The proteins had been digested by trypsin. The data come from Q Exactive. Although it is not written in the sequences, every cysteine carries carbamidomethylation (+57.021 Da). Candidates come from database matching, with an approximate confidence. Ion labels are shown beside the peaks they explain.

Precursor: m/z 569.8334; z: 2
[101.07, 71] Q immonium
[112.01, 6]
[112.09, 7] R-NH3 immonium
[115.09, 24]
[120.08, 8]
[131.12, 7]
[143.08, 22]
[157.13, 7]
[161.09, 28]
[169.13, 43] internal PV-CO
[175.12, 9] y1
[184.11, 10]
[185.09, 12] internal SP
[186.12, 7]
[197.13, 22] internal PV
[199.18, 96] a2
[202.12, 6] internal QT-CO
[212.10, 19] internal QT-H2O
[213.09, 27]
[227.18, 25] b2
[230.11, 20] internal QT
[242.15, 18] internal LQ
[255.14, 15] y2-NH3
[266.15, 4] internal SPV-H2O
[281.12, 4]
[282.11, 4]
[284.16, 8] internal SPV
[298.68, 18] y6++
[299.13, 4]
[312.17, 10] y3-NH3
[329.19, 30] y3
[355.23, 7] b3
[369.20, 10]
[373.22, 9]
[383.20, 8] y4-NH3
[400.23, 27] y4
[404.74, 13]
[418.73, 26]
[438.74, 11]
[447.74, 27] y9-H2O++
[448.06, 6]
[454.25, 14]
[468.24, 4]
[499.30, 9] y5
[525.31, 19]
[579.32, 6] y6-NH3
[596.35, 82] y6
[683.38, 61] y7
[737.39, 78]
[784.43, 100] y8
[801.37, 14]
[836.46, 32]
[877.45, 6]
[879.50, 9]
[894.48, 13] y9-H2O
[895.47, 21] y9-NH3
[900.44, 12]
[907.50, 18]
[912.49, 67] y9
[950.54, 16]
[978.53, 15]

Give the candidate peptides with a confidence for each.
LLQTSPVAGPR (confidence 0.99)

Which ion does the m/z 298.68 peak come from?
The peak at m/z 298.68 belongs to y6++, i.e. the last 6 residues (PVAGPR), charge 2+.

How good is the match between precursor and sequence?
theoretical_mz=569.8326; error=+1.4 ppm.

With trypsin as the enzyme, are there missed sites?
None.

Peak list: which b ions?
b2 and b3.